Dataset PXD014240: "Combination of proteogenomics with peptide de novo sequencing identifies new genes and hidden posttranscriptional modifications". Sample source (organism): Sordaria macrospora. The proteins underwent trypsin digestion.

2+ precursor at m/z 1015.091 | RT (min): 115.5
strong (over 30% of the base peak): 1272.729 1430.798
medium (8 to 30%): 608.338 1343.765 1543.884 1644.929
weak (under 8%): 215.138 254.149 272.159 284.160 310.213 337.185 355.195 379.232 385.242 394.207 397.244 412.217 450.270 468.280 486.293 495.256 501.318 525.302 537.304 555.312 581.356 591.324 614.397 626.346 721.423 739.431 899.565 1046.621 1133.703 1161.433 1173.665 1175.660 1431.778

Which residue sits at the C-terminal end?
It is valine (V).

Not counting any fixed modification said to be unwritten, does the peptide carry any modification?
Modifications to report: none.

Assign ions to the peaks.
y12 = 1272.729; y14 = 1430.798; y13 = 1343.765; y15 = 1543.884; y16 = 1644.929; b3-H2O = 254.149; y5 = 501.318; b5-H2O = 468.280; b3 = 272.159; y10 = 1046.621; b5 = 486.293; b6-H2O = 581.356; y11 = 1175.660; y6 = 614.397; y9 = 899.565; LT internal = 215.138; b8-H2O = 739.431; b4 = 385.242

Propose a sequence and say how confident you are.
ASLLTLSAPEFTALIGGLRV [confident]

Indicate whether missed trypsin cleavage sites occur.
After R19; 1 in total.

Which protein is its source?
Catalase-peroxidase (katG, A0A8S8ZXI8), residues 578 to 597.

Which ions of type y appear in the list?
y5, y6, y9, y10, y11, y12, y13, y14, y15 and y16.

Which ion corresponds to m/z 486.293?
The peak at m/z 486.293 comes from b5, that is, the first 5 residues (ASLLT), charge 1+.